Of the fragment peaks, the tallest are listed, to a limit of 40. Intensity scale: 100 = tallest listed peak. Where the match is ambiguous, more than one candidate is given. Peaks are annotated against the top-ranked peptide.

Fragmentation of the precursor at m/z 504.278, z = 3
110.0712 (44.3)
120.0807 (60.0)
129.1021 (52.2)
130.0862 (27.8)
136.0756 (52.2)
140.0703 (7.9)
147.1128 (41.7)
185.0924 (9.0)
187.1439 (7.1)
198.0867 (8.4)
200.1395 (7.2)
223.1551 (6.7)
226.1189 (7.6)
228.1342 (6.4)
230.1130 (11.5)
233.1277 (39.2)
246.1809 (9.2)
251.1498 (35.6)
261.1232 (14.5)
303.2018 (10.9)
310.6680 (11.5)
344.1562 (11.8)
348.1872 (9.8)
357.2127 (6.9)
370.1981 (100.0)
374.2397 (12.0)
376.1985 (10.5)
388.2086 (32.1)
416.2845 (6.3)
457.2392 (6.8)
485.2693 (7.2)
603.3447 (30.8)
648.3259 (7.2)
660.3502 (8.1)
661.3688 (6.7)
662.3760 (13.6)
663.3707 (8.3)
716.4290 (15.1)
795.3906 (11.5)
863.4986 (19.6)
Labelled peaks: 147.1128: y1 +K, 374.2397: y3 +NI, 603.3447: y5 +TQ, 716.4290: y6 +I, 863.4986: y7 +F, 251.1498: b2 +HL, 388.2086: b3 +H, 648.3259: b5 +PY, 795.3906: b6 +F, 129.1021: y1-H2O, 130.0862: y1-NH3, 357.2127: y3-NH3, 370.1981: b3-H2O, 223.1551: a2, 200.1395: int. NI-CO, 228.1342: int. NI, 230.1130: int. TQ, 233.1277: int. PY-CO, 261.1232: int. PY, 344.1562: int. TQN, 457.2392: int. ITQN, 110.0712: H immonium, 120.0807: F immonium, 136.0756: Y immonium
Top hit: HLHPYFITQNIK
Chance of being right: 99%
Mods: none; Elemental formula: C72H107N19O17; Explained intensity: 82%; Backbone bonds with an ion: 7 of 11; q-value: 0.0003

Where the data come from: Experimental condition: organism: Helicobacter pylori. The digesting enzyme was trypsin.